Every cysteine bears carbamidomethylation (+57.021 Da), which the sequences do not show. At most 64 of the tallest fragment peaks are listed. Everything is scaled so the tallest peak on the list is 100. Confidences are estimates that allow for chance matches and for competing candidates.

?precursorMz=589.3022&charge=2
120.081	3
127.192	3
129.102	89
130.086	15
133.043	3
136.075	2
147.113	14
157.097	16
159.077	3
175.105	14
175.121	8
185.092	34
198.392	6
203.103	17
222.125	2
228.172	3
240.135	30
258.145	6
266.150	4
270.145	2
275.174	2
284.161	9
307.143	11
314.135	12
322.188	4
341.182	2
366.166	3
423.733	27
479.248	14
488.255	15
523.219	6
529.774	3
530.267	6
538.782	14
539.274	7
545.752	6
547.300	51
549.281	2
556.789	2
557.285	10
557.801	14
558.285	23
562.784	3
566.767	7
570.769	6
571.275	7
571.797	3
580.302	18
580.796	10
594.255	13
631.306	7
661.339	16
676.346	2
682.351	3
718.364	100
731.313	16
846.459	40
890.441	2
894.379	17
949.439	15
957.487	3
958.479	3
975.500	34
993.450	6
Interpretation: TTEKGNPQFR (prob. 99%)
Precursor error: +0.9 ppm | Share of listed intensity explained: 55% | Backbone bonds with an ion: 8 of 9 | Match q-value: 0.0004 | Precursor neutral mass: 1176.590 Da | Residues whose order the peaks leave open: P7-Q8
Ions assigned:
immonium F 120.08
a(2) 175.11
y(1) 175.12
b(2)-H2O 185.09
b(2) 203.10
int EK-H2O 240.14
int EK 258.15
b(3)-H2O 314.14
y(2) 322.19
y(7)^2 423.73
y(8)-H2O^2 479.25
y(8)^2 488.26
y(9)-H2O^2 529.77
y(9)^2 538.78
y(4) 547.30
precursor-H2O^2 580.30
b(6) 631.31
y(5) 661.34
y(6) 718.36
y(7) 846.46
y(8)-H2O 957.49
y(8)-NH3 958.48
y(8) 975.50

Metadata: Peptides were generated by digestion with trypsin. The peptide ions were fragmented by HCD.